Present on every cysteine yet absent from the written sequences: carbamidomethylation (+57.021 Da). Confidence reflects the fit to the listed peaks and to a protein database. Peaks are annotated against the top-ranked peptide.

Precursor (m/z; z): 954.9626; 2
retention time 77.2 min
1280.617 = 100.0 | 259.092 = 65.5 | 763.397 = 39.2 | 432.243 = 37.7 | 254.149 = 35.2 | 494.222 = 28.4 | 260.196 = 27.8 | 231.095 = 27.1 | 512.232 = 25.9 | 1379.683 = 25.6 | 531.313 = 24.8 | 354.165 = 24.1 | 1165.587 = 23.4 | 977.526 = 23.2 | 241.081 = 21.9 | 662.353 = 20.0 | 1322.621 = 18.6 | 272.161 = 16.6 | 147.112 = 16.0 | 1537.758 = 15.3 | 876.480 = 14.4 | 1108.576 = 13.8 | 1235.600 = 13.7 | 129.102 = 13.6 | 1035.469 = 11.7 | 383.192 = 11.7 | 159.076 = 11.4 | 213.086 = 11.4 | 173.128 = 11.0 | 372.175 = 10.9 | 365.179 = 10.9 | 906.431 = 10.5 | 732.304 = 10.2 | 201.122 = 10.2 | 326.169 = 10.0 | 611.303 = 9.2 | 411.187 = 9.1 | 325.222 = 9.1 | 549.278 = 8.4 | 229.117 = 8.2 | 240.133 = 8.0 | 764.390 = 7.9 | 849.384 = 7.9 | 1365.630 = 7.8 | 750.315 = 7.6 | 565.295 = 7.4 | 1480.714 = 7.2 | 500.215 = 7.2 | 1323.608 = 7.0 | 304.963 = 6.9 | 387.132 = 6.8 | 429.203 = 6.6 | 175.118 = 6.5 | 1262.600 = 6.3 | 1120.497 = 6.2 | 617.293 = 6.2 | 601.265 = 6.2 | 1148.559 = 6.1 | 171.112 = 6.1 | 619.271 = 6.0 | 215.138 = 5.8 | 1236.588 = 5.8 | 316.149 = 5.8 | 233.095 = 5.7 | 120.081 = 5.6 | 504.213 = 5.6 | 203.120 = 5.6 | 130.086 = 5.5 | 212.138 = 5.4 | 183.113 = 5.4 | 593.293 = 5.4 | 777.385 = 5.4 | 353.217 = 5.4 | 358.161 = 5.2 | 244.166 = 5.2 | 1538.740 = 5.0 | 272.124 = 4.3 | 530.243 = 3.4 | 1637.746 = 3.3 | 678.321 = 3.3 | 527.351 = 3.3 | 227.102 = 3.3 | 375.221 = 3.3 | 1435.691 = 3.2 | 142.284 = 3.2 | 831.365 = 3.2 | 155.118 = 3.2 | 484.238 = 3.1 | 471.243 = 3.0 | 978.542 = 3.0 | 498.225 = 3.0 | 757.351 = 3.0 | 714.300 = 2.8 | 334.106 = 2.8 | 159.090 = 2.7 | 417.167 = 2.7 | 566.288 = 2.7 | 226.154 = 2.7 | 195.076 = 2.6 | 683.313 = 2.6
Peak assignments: y1 +R at 175.118, y5 at 549.278, y6 +E at 678.321, y7 +V at 777.385, y8 +E at 906.431, y9 +E at 1035.469, y10 +L at 1148.559, y11 +S at 1235.600, y12 +S at 1322.621, y13 +L at 1435.691, y15 +SD at 1637.746, b2 +AS at 159.076, b3 +L at 272.161, b3-H2O at 254.149, a3 at 244.166
Ranked matches: {"ASLSDLSSLEEVEGMSVR": "very likely, 90%"}
PTMs: none; Formula: C78H133N21O32S; Calculated monoisotopic mass: 1907.9146 Da; Explained intensity: 14%; Bonds covered: 12 of 17; Source protein: E3 ubiquitin-protein ligase RNF34 (Rnf34, Q99KR6); Residues the ladder does not order: A1-S2, S4-D5, G14-V17

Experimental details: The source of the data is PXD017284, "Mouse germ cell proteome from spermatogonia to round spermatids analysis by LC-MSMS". The material is from Mus musculus. The sample was digested using trypsin. Acquisition: HCD on Q Exactive HF.